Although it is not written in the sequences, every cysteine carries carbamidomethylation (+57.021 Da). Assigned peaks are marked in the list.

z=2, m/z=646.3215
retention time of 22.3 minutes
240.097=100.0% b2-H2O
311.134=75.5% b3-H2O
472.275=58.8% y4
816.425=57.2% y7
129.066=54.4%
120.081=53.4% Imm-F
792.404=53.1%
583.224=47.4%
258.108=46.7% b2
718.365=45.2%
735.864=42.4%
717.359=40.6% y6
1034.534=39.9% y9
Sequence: EQAFVMNPEVK - good, 90%
PTMs: none; Calculated monoisotopic mass: 1290.6278 Da; Intensity explained: 66%; Cleavages seen: 4 of 10; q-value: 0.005

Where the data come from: Metaproteomic analysis of biological traces recovered from historical garments to identify proteins from humans, microbes and other organisms. Thirteen textile samples were analysed. Experimental condition: material: biological traces on historical clothing; extract: SDS-PAGE single band, trypsin digest. Enzyme: trypsin. Instrument used: Orbitrap Astral.